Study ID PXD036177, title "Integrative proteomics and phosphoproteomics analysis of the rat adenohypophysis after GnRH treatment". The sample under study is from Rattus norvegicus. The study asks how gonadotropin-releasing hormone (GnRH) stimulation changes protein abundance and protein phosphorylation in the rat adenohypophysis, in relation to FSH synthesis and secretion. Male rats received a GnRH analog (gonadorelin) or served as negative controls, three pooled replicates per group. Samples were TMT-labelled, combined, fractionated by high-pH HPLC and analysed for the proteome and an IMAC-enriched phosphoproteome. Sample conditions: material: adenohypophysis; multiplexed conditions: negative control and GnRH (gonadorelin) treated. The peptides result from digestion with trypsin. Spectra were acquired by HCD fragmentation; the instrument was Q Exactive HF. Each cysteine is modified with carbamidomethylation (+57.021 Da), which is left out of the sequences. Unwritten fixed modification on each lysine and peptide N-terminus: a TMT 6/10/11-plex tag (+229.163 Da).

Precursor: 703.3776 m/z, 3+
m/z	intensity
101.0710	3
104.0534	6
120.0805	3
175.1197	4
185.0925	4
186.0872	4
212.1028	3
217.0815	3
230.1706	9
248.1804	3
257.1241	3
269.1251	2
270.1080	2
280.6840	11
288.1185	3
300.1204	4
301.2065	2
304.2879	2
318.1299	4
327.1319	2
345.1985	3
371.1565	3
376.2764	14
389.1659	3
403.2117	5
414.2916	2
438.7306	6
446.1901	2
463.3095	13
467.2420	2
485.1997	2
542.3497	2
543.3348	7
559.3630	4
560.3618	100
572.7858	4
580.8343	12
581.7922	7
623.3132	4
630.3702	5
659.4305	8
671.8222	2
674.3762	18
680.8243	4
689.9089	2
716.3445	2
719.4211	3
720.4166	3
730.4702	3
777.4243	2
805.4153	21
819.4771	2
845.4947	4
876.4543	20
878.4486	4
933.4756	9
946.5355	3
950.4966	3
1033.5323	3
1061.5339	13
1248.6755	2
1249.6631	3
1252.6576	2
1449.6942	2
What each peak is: 376.2764 y1; 463.3095 y2; 560.3618 y3; 280.6840 y3^2; 659.4305 y4; 730.4702 y5; 845.4947 y6; 946.5355 y7; 301.2065 b1; 414.2916 b2; 543.3348 b3; 674.3762 b4; 805.4153 b5; 876.4543 b6; 933.4756 b7; 1061.5339 b8; 1449.6942 b12; 542.3497 y3-H2O; 777.4243 a5; 1033.5323 a8; 185.0925 PS internal; 186.0872 GQ internal; 217.0815 TD internal; 257.1241 AGQ internal; 270.1080 TDA-H2O internal; 288.1185 TDA internal; 300.1204 TTD-H2O internal; 318.1299 TTD internal; 389.1659 TTDA internal; 446.1901 QTTD internal; 101.0710 Imm-Q; 104.0534 Imm-M; 230.1706 cleaved tag
Candidate sequences:
  ALEMMAGQTTDAVPSK 0.99
Mods: only the fixed ones; Mass error: +2.4 ppm; Share of listed intensity explained: 74%; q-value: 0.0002; Taxon: Rattus norvegicus; Order taken from the database: none